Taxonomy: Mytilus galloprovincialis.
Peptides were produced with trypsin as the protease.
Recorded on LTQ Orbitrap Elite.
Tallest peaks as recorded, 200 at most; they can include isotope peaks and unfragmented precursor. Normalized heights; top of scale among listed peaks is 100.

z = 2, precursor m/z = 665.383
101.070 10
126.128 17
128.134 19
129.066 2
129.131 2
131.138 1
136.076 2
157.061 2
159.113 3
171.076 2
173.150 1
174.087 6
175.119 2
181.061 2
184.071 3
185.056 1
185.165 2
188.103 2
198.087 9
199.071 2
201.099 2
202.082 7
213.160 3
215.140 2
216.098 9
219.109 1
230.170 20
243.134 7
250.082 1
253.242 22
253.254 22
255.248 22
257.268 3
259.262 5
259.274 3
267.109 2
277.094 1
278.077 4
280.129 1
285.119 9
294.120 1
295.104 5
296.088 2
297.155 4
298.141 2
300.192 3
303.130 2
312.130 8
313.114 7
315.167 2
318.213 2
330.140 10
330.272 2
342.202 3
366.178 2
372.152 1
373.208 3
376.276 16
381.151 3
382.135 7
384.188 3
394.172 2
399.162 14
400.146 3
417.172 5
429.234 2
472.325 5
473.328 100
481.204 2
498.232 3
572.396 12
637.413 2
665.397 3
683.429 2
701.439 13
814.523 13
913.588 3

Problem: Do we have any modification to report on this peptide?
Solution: Reportable modification: yes; a TMT 6/10/11-plex tag on K10.

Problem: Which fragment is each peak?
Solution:
101.070: Q immonium
126.128: reporter ion
128.134: reporter ion
129.131: reporter ion
131.138: reporter ion
174.087: a2
184.071: b2-H2O
185.056: b2-NH3
185.165: int VI-CO
188.103: int SQ-CO
198.087: int SQ-H2O
202.082: b2
213.160: int VI
215.140: int IE-CO
216.098: int SQ
230.170: tag ion
243.134: int IE
285.119: int SQS-H2O
297.155: int QSV-H2O
300.192: int SVI
303.130: int SQS
312.130: b3-H2O
313.114: b3-NH3
315.167: int QSV
330.140: b3
342.202: int VIE
376.276: y1
399.162: b4-H2O
400.146: b4-NH3
417.172: b4
429.234: int SVIE
473.328: y2
498.232: b5-H2O
572.396: y3
683.429: y4-H2O
701.439: y4
814.523: y5
913.588: y6

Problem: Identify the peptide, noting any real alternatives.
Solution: NSQSVIEVPK[TMT6plex]
P(correct): 99%
Alternative assignments: nothing close

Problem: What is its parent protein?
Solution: ZP domain-containing protein (MGAL_10B052630, A0A8B6FDI6), residues 311 to 320.

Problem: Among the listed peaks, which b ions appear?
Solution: b2, b3 and b4.